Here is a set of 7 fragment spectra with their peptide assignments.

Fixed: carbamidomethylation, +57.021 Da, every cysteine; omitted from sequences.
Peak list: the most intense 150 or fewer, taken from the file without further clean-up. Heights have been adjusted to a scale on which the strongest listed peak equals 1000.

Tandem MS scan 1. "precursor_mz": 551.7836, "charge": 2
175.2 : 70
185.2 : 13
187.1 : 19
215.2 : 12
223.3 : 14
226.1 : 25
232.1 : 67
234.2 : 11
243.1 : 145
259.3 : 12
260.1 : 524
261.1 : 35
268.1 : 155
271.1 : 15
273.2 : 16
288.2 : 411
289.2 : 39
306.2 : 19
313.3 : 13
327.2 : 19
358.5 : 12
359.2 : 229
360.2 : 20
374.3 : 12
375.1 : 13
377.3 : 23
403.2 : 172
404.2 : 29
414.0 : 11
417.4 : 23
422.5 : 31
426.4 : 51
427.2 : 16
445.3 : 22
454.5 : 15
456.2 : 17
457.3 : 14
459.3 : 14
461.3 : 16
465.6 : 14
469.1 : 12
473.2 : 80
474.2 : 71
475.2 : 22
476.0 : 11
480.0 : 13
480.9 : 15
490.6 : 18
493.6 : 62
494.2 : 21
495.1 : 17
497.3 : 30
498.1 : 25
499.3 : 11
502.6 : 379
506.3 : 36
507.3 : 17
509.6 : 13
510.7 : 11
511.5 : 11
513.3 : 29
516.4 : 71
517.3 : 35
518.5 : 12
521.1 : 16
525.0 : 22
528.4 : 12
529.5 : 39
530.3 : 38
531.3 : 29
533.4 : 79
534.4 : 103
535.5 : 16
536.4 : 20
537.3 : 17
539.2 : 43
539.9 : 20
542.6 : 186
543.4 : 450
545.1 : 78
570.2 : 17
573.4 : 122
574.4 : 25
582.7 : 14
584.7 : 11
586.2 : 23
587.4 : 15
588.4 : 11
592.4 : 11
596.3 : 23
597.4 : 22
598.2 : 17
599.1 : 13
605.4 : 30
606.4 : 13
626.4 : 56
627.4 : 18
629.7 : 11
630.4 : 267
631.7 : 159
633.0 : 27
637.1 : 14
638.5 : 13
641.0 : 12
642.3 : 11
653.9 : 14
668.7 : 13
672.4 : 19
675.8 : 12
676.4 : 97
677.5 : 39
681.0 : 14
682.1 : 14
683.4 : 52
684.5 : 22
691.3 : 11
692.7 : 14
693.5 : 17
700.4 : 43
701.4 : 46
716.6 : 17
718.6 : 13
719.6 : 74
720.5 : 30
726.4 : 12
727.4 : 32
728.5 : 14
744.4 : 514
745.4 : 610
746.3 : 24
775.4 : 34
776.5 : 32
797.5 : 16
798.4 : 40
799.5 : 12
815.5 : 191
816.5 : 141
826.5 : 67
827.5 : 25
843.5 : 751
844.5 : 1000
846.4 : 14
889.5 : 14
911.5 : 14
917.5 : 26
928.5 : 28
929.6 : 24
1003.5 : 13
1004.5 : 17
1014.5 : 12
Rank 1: VCVNGGIDIR (confidence 0.99)
Calculated mass: 1101.5601 Da | Error: -6.7 ppm | Matched intensity: 47% | From protein: GH16 domain-containing protein (CHLRE_02g115950v5, A0A2K3E3A1)
Peak labels: 175.2 [y1], 288.2 [y2], 403.2 [y3], 516.4 [y4], 573.4 [y5], 630.4 [y6], 744.4 [y7], 843.5 [y8], 502.6 [y9^2], 260.1 [b2], 359.2 [b3], 473.2 [b4], 700.4 [b7], 815.5 [b8], 928.5 [b9], 727.4 [y7-NH3], 826.5 [y8-NH3], 243.1 [b2-NH3], 513.3 [b5-NH3], 683.4 [b7-NH3], 798.4 [b8-NH3], 232.1 [a2], 445.3 [a4], 542.6 [parent-H2O^2], 360.2 [b3+i], 404.2 [y3+i], 574.4 [y5+i], 684.5 [b7-NH3+i], 728.5 [y7-NH3+i], 799.5 [b8-NH3+i], 827.5 [y8-NH3+i]

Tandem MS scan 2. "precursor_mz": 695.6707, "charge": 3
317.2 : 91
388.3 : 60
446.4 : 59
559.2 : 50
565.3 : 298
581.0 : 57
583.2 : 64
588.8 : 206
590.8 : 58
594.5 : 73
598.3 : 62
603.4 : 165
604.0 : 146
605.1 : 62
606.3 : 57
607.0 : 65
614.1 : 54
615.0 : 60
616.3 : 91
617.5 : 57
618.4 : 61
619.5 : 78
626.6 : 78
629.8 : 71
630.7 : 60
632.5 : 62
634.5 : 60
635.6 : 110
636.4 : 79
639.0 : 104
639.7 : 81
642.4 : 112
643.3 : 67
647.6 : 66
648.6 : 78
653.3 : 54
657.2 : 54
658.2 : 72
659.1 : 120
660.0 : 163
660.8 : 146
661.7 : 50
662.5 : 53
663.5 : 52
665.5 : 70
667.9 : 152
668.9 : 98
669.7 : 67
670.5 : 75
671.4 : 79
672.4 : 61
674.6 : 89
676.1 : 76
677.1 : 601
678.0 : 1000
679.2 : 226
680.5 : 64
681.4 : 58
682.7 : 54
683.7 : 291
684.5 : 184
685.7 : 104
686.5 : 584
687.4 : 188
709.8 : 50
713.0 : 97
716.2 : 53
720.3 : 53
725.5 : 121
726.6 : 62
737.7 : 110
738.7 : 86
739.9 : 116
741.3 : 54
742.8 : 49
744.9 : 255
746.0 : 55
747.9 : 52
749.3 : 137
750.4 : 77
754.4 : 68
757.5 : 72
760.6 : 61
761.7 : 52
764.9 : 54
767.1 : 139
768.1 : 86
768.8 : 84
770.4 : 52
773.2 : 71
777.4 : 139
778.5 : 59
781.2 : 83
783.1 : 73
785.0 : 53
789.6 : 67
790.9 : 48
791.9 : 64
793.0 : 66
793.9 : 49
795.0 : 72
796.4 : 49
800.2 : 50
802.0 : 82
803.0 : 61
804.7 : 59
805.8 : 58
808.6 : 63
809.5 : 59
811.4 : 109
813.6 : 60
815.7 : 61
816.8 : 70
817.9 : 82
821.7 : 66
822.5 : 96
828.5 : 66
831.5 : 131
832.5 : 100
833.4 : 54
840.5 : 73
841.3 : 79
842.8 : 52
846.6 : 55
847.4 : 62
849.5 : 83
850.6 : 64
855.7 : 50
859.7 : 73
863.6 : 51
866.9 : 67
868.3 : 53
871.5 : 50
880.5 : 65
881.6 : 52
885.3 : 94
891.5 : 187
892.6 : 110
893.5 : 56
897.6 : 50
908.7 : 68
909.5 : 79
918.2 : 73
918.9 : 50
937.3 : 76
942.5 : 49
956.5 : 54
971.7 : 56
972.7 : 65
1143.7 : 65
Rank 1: SYVNTAMINTVNEM[Oxidation]LAAAR (confidence 0.99)
Calculated mass: 2084.0031 Da | Error: -6.1 ppm | Matched intensity: 13% | From protein: Fe-assimilating protein 1 (h43, Q9LD42)
Peak labels: 317.2 [y3], 388.3 [y4], 777.4 [y7], 891.5 [y8], 603.4 [y11^2], 660.0 [y12^2], 725.5 [y13^2], 811.4 [y15^2], 565.3 [b5], 849.5 [b15^2], 885.3 [b16^2], 749.3 [b7-H2O], 778.5 [y7+i], 892.6 [y8+i]

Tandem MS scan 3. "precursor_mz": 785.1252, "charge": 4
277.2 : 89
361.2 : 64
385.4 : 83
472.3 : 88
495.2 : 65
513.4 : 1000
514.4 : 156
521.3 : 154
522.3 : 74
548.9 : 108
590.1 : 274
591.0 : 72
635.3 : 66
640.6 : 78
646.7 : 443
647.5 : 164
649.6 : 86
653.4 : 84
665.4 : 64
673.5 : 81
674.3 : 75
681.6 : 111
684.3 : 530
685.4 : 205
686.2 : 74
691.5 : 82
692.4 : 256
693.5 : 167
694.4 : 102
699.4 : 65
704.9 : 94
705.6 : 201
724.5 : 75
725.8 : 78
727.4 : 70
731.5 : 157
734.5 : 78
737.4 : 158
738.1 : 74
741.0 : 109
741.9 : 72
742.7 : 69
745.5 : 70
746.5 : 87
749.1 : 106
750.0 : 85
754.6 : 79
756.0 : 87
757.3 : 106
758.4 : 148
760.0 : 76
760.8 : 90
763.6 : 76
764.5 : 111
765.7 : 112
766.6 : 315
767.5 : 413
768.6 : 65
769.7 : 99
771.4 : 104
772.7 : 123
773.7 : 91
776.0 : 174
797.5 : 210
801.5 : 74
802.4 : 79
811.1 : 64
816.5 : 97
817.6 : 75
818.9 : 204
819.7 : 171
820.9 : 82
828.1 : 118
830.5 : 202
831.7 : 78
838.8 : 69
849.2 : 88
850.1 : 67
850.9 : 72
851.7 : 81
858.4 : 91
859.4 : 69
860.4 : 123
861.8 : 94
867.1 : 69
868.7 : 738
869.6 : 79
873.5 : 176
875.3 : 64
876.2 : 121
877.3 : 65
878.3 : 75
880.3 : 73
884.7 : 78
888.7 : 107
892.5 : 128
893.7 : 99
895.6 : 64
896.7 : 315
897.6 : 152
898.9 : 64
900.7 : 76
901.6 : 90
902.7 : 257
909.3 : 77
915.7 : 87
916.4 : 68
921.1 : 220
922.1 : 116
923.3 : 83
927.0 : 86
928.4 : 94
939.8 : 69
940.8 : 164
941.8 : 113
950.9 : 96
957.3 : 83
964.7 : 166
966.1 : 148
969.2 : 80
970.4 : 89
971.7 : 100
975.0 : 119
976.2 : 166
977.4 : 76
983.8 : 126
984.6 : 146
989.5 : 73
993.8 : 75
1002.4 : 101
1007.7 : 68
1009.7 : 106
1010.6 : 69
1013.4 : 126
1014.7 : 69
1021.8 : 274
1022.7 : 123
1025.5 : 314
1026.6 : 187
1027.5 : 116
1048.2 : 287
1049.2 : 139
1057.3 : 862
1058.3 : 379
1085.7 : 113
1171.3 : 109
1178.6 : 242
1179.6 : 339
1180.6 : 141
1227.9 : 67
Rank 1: VLNSVAMDGVVVIGEGEKDEAPMLYCGER (confidence 0.99)
Calculated mass: 3136.4879 Da | Error: -5.2 ppm | Matched intensity: 25%
Peak labels: 361.2 [y3], 521.3 [y4], 684.3 [y5], 797.5 [y6], 928.4 [y7], 1025.5 [y8], 828.1 [y14^2], 892.5 [y15^2], 921.1 [y16^2], 513.4 [b5], 830.5 [b8], 1085.7 [b11], 957.3 [b19^2], 1021.8 [b20^2], 1057.3 [b21^2], 1171.3 [b23^2], 1227.9 [b24^2], 514.4 [b5+i], 685.4 [y5+i], 831.7 [b8+i], 1026.6 [y8+i]

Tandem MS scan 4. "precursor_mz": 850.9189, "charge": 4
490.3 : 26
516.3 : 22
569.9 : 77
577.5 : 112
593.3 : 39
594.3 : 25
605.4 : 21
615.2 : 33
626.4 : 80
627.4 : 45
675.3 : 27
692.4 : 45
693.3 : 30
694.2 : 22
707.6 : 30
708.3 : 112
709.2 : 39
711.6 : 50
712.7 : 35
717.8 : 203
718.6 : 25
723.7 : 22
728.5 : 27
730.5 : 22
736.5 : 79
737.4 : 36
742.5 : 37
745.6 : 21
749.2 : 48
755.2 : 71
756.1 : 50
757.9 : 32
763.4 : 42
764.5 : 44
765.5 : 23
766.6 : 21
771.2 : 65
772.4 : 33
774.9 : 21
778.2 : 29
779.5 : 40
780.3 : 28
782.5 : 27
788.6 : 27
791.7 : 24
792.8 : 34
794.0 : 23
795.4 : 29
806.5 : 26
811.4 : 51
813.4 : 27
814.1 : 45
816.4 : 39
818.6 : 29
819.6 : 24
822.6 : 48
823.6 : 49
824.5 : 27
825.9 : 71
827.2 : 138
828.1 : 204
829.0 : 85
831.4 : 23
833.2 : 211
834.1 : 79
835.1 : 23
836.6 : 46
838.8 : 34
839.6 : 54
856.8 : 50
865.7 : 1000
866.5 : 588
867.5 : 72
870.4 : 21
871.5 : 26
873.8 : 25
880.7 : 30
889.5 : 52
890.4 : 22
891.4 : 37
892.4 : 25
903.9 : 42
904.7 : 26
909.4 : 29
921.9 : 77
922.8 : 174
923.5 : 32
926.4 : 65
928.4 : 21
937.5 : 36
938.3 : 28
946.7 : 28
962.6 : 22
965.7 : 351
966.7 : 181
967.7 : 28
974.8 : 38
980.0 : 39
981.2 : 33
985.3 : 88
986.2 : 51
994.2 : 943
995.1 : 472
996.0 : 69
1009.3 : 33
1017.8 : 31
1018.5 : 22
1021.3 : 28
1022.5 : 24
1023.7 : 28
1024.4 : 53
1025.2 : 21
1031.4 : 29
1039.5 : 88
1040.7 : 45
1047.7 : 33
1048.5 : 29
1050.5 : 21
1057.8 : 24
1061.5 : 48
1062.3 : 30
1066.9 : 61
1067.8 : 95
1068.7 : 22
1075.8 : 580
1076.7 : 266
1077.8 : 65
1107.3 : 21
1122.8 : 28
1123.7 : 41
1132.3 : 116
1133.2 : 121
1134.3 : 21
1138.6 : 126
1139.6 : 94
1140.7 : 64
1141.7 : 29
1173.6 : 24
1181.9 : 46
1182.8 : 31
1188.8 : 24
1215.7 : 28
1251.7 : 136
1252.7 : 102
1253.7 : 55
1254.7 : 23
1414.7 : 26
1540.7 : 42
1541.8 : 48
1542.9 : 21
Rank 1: SNMMEVAYLVLYGSLPTQSQLSVFHEAVMR (confidence 0.99)
Calculated mass: 3399.6665 Da | Error: -5.9 ppm | Matched intensity: 40% | From protein: Citrate synthase (CHLRE_03g149100v5, A0A2K3DVJ7)
Peak labels: 605.4 [y5], 742.5 [y6], 889.5 [y7], 865.7 [y15^2], 577.5 [y15^3], 965.7 [y17^2], 994.2 [y18^2], 717.8 [y19^3], 1132.3 [y20^2], 593.3 [b5], 692.4 [b6], 763.4 [b7], 926.4 [b8], 1039.5 [b9], 1138.6 [b10], 1251.7 [b11], 626.4 [b11^2], 1414.7 [b12], 985.3 [y18-H2O^2], 1075.8 [y19^2 or y9], 890.4 [y7+i], 1040.7 [b9+i], 1139.6 [b10+i], 1252.7 [b11+i]

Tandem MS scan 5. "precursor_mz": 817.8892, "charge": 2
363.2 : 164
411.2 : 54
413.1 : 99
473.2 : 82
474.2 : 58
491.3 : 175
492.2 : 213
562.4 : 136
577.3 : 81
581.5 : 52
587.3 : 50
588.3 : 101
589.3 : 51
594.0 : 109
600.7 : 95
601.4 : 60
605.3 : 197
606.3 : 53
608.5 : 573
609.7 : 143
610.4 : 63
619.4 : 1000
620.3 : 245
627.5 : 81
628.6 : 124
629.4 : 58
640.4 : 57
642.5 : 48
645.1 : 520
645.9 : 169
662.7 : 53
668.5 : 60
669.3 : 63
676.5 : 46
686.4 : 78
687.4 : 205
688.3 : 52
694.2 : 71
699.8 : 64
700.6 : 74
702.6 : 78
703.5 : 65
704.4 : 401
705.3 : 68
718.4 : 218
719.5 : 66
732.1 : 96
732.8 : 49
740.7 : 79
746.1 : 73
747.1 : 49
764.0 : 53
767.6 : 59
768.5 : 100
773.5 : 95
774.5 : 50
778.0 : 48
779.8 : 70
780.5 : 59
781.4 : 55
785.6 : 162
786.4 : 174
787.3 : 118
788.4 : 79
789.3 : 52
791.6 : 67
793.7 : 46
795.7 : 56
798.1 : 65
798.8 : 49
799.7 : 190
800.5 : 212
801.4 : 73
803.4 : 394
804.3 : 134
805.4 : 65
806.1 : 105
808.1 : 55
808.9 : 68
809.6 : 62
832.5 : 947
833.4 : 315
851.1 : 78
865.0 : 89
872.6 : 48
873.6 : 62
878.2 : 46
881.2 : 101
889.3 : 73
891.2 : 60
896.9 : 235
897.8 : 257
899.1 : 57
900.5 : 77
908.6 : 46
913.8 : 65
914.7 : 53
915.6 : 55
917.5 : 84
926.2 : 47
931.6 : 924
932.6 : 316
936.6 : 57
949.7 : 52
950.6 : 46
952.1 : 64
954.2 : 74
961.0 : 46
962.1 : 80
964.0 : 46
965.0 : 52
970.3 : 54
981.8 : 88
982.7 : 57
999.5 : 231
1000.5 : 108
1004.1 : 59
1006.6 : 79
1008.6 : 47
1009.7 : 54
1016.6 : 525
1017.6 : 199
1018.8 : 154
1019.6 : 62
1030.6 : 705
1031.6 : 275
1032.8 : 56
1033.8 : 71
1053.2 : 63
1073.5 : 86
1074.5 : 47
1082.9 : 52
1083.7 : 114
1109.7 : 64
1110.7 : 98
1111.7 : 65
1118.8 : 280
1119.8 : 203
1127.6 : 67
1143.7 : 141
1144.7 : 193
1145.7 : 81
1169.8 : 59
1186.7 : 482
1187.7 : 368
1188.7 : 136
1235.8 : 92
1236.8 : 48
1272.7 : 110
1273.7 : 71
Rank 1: DDNM[Oxidation]IVVNVGAQSTR (confidence 0.99)
Calculated mass: 1633.7730 Da | Error: -5.6 ppm | Matched intensity: 49%
Peak labels: 363.2 [y3], 491.3 [y4], 562.4 [y5], 619.4 [y6], 718.4 [y7], 832.5 [y8], 931.6 [y9], 1030.6 [y10], 1143.7 [y11], 492.2 [b4], 605.3 [b5], 704.4 [b6], 803.4 [b7], 917.5 [b8], 1016.6 [b9], 1073.5 [b10], 1144.7 [b11], 1272.7 [b12], 601.4 [y6-H2O], 587.3 [b5-H2O], 588.3 [b5-NH3], 686.4 [b6-H2O], 687.4 [b6-NH3], 786.4 [b7-NH3], 900.5 [b8-NH3], 999.5 [b9-NH3], 1127.6 [b11-NH3], 577.3 [a5], 589.3 [b5-NH3+i], 606.3 [b5+i], 620.3 [y6+i], 688.3 [b6-NH3+i], 705.3 [b6+i], 719.5 [y7+i], 804.3 [b7+i], 833.4 [y8+i], 932.6 [y9+i], 1000.5 [b9-NH3+i], 1017.6 [b9+i], 1031.6 [y10+i], 1074.5 [b10+i], 1145.7 [b11+i]

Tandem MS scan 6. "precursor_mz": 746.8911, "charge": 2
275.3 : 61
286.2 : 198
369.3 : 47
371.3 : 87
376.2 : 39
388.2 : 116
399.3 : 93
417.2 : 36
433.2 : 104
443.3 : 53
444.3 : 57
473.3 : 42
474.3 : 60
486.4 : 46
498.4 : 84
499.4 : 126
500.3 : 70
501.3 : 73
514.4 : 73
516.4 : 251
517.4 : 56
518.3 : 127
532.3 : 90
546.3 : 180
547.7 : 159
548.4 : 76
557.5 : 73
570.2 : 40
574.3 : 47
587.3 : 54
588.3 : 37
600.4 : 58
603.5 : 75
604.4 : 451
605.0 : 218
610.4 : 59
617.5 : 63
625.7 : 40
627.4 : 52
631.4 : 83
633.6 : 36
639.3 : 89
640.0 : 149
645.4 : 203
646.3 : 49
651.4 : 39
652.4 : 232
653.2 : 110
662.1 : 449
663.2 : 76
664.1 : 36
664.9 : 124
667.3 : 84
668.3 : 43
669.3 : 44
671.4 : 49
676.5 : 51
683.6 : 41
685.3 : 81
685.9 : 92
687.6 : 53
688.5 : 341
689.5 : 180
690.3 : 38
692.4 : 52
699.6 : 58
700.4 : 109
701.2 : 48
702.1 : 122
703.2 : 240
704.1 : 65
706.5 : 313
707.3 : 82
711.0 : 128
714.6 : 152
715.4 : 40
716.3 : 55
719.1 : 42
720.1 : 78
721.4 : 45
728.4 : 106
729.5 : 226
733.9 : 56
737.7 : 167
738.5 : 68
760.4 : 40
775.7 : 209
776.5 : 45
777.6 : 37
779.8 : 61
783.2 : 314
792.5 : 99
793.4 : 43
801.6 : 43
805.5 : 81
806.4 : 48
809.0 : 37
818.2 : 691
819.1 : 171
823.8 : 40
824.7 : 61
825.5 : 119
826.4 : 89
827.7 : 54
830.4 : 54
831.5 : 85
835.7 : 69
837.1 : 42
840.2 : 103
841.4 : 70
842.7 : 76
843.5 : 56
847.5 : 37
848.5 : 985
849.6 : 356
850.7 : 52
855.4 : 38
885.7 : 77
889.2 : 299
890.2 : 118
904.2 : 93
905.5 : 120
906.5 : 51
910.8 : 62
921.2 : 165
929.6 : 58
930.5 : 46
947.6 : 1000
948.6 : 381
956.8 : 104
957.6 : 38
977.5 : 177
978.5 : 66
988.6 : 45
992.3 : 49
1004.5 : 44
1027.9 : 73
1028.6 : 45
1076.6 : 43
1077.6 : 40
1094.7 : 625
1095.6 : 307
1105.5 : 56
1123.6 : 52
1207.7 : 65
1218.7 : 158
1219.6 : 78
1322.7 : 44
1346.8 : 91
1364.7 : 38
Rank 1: GLDLFVCGDQIKK (confidence 0.99)
Calculated mass: 1491.7756 Da | Error: -5.3 ppm | Matched intensity: 45% | From protein: aspartate-semialdehyde dehydrogenase (CHLRE_09g389689v5, A8J173)
Peak labels: 275.3 [y2], 388.2 [y3], 516.4 [y4], 631.4 [y5], 688.5 [y6], 848.5 [y7], 947.6 [y8], 1094.7 [y9], 1207.7 [y10], 604.4 [y10^2], 1322.7 [y11], 662.1 [y11^2], 286.2 [b3], 399.3 [b4], 546.3 [b5], 645.4 [b6], 805.5 [b7], 977.5 [b9], 1105.5 [b10], 1218.7 [b11], 1346.8 [b12], 498.4 [y4-H2O], 499.4 [y4-NH3], 671.4 [y6-NH3], 831.5 [y7-NH3], 929.6 [y8-H2O], 1076.6 [y9-H2O], 627.4 [b6-H2O], 371.3 [a4], 518.3 [a5], 617.5 [a6], 517.4 [y4+i], 646.3 [b6+i], 689.5 [y6+i], 806.4 [b7+i], 849.6 [y7+i], 948.6 [y8+i], 978.5 [b9+i], 1095.6 [y9+i], 1219.6 [b11+i]

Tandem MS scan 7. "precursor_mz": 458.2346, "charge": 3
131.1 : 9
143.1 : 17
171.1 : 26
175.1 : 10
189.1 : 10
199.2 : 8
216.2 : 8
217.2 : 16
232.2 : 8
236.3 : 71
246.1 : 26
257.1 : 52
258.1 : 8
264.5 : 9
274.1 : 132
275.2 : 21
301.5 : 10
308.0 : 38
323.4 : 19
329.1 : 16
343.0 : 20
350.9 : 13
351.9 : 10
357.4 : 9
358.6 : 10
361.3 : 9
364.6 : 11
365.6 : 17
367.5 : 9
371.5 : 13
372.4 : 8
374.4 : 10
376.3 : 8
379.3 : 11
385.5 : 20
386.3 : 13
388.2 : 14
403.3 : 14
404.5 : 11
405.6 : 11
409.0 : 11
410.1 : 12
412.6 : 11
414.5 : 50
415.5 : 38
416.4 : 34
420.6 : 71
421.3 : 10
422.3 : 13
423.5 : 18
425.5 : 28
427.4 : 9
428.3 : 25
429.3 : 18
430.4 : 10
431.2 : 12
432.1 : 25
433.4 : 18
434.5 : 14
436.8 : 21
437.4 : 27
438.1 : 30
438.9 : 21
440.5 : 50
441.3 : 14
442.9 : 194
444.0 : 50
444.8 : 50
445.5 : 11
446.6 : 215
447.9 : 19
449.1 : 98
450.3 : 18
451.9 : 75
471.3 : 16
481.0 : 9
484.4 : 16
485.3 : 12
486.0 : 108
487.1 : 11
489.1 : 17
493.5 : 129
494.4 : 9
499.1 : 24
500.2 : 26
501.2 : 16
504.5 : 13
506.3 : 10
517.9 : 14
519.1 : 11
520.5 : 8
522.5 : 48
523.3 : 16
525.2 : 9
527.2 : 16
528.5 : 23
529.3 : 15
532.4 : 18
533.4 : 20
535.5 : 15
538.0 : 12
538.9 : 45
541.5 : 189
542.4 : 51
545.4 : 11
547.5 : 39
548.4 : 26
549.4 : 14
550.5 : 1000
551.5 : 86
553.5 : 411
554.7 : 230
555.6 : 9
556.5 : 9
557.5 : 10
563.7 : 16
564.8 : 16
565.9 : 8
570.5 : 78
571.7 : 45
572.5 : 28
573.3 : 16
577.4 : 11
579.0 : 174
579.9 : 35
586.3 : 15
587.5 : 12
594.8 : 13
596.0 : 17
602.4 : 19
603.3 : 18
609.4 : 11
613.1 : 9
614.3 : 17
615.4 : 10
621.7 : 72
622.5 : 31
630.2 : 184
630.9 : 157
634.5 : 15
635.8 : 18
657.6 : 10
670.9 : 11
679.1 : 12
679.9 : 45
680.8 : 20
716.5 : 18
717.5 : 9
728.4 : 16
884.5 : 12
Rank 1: LCNTGGPAGELKR (confidence 0.99)
Calculated mass: 1371.6929 Da | Error: -7.9 ppm | Matched intensity: 31% | From protein: Ribosome-recycling factor, chloroplastic (CHLRE_12g545177v5, A0A2K3D720)
Peak labels: 442.9 [y9^2], 493.5 [y10^2], 550.5 [y11^2], 630.2 [y12^2], 274.1 [b2], 541.5 [y11-H2O^2], 246.1 [a2]

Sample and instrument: Organism(s): Chlamydomonas reinhardtii. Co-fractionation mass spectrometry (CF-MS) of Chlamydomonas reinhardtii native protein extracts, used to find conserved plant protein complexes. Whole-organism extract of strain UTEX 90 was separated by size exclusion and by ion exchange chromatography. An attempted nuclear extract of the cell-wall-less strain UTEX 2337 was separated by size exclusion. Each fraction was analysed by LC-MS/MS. The sample: run type: fraction series; strain: UTEX 2337 (cell wall-less); material: whole cells; extract: nuclear extract (CelLytic PN kit); method: size exclusion fractionation (BioSep-SEC-s4000), Orbitrap Fusion; fraction: 34. Cleavage enzyme: trypsin. The fragment scans are low resolution (about ±0.5 m/z).